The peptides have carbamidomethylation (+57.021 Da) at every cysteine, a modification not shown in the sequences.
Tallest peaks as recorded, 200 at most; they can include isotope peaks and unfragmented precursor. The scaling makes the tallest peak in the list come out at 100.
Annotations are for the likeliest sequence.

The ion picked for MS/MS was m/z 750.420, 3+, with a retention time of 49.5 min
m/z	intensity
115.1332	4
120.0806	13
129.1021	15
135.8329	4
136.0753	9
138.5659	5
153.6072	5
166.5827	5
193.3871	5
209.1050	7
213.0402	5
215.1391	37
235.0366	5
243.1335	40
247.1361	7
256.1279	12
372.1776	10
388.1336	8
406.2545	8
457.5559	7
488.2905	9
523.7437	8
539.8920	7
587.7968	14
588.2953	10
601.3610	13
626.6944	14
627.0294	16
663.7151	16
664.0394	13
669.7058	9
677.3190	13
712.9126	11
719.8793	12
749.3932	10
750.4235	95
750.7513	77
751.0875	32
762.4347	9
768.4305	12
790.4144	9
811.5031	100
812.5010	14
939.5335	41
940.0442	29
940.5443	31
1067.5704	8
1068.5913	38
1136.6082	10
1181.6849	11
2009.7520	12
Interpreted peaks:
ion	m/z
a2	215.14
b2	243.13
b3	372.18
y7++	406.25
y4	488.29
y5	601.36
y16+++	626.69
y16+++ isotope	627.03
y17+++	669.71
y12++	712.91
b12++	719.88
y13++	762.43
y7	811.50
y7 isotope	812.50
y16++	939.53
y9	1068.59
y10	1181.68
Match: LEEPEKVDKLQEPLLEALR
Confidence: almost certain, 99%
Other candidates: -
PTMs: none; Formula: C100H169N25O33; Monoisotopic mass: 2248.2315 Da; Matched intensity: 43%; Observed mass: 2248.238 Da

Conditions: This one is from Homo sapiens. Dissociation method: HCD.